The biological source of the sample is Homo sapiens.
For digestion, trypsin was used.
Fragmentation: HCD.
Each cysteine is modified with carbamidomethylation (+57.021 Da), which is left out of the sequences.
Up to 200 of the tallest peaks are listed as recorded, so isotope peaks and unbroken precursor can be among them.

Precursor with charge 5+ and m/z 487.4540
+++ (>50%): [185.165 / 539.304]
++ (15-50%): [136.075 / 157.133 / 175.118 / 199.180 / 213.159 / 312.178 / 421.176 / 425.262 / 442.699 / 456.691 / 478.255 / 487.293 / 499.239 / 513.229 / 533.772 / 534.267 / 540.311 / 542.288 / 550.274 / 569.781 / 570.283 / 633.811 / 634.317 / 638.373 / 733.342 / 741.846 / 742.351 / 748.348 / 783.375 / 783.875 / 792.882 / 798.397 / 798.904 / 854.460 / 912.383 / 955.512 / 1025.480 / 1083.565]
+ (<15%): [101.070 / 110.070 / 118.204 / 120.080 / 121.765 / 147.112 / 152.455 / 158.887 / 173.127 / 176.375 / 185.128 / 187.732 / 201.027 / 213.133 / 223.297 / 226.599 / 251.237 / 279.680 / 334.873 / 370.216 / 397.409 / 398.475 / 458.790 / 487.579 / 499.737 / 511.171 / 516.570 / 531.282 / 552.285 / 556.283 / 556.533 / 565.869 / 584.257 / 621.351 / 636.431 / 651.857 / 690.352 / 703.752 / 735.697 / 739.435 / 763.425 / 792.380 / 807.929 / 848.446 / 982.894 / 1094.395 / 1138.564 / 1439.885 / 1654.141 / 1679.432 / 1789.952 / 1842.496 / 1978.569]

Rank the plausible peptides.
VLATEDRSDHLIQTDTVNLHR
Reliability: 99%
Alternative assignments: none found

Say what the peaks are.
101.070 [imm Q]; 110.070 [imm H]; 175.118 [y(1)]; 185.165 [a(2)]; 213.133 [y(3) 2+]; 213.159 [b(2)]; 312.178 [y(2)]; 370.216 [y(6) 2+]; 425.262 [y(3)]; 478.255 [y(8) 2+]; 533.772 [y(9)-NH3 2+]; 539.304 [y(4)]; 540.311 [y(4) isotope]; 542.288 [y(9) 2+]; 550.274 [y(14) 3+]; 621.351 [y(5)-NH3]; 638.373 [y(5)]; 739.435 [y(6)]; 854.460 [y(7)]; 955.512 [y(8)]; 1083.565 [y(9)]

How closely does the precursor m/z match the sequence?
The m/z should be 487.4554 in theory, so the error is -2.9 ppm.